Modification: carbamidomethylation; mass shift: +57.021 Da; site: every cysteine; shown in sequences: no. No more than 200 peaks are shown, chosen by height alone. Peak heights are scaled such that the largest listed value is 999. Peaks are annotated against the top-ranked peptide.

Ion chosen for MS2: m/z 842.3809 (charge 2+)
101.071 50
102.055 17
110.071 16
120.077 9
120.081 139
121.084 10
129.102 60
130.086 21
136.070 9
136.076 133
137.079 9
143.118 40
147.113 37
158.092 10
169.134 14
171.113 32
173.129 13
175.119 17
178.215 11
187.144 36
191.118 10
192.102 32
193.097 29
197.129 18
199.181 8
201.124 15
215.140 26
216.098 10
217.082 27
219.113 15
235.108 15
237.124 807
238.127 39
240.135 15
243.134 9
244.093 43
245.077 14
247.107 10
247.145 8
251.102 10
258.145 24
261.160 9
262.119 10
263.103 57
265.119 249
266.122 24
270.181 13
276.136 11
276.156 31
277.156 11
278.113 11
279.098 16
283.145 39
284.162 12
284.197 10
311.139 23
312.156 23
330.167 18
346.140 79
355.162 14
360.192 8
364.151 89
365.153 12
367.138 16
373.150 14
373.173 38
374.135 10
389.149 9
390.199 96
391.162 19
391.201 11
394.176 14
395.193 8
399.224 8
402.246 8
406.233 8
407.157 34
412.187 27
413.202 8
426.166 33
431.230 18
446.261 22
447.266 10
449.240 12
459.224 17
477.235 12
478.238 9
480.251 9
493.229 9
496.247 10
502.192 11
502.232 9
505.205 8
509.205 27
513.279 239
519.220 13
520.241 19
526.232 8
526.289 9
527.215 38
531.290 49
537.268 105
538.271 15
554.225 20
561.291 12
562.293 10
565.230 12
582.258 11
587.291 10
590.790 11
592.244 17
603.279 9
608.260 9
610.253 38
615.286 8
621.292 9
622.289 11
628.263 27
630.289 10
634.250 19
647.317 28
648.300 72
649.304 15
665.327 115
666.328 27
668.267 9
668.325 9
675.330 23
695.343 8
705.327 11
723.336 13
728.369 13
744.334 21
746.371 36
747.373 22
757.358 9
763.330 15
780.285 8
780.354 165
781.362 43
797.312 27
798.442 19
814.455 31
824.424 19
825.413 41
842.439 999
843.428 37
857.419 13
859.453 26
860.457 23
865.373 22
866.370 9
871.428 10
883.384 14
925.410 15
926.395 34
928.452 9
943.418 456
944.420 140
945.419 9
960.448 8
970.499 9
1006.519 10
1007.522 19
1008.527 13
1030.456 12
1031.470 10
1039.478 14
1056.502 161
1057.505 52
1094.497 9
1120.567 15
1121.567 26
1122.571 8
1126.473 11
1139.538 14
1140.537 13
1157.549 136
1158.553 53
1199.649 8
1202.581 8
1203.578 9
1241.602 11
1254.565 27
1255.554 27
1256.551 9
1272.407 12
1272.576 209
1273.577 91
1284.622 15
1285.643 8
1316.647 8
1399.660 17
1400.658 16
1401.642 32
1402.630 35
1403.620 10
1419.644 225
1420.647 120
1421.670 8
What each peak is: 147.113 y(1) +K; 276.156 y(2) +E; 390.199 y(3) +N; 537.268 y(4) +F; 665.327 y(5) +Q; 780.354 y(6) +N(+0.98); 943.418 y(7) +Y; 1056.502 y(8) +I; 1157.549 y(9) +T; 1272.576 y(10) +D; 1419.644 y(11) +F; 265.119 b(2) +TY; 412.187 b(3) +F; 527.215 b(4) +D; 628.263 b(5) +T; 129.102 y(1)-H2O; 130.086 y(1)-NH3; 258.145 y(2)-H2O; 373.173 y(3)-NH3; 520.241 y(4)-NH3; 647.317 y(5)-H2O; 648.300 y(5)-NH3; 763.330 y(6)-NH3; 925.410 y(7)-H2O; 926.395 y(7)-NH3; 1039.478 y(8)-NH3; 1139.538 y(9)-H2O; 1254.565 y(10)-H2O; 1255.554 y(10)-NH3; 1401.642 y(11)-H2O; 1402.630 y(11)-NH3; 247.107 b(2)-H2O; 394.176 b(3)-H2O; 509.205 b(4)-H2O; 610.253 b(5)-H2O; 723.336 b(6)-H2O; 237.124 a(2); 187.144 int. TI-CO; 197.129 int. TI-H2O; 215.140 int. TI; 216.098 int. N(+0.98)Q-CO; 217.082 int. DT; 235.108 int. FD-CO; 244.093 int. N(+0.98)Q; 251.102 int. YN(+0.98)-CO; 262.119 int. FN; 263.103 int. FD; 276.136 int. QF; 277.156 int. IY; 279.098 int. YN(+0.98); 283.145 int. YF-CO; 311.139 int. YF; 312.156 int. DTI-H2O; 330.167 int. DTI; 346.140 int. FDT-H2O; 364.151 int. FDT; 391.162 int. N(+0.98)QF; 407.157 int. YN(+0.98)Q; 426.166 int. YFD; 477.235 int. FDTI; 493.229 int. DTIY; 505.205 int. N(+0.98)QFN; 519.220 int. QFNE; 554.225 int. YN(+0.98)QF; 101.071 Imm-Q; 102.055 Imm-E; 120.081 Imm-F; 136.076 Imm-Y; 121.084 Imm-F isotope; 137.079 Imm-Y isotope; 238.127 a(2) isotope; 266.122 b(2) isotope; 365.153 int. FDT isotope; 391.201 y(3) isotope; 538.271 y(4) isotope; 649.304 y(5)-NH3 isotope; 666.328 y(5) isotope; 781.362 y(6) isotope; 944.420 y(7) isotope; 945.419 y(7) 2nd isotope; 1057.505 y(8) isotope; 1140.537 y(9)-H2O isotope; 1158.553 y(9) isotope; 1256.551 y(10)-NH3 isotope; 1273.577 y(10) isotope; 1403.620 y(11)-NH3 isotope; 1420.647 y(11) isotope; 1421.670 y(11) 2nd isotope
Best candidate: TYFDTIYN(+0.98)QFNEK, almost certain
Molecular formula: C78H106N16O26
Mass error: +0.5 ppm
Bond coverage: 11 of 12

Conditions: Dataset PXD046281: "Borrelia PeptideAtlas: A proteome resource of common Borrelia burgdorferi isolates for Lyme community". This sample is of Borreliella burgdorferi origin. The sample: run type: fraction series; strain: B31-5A4; extract: total proteome, high pH reversed-phase fractionation; fraction: fraction 1.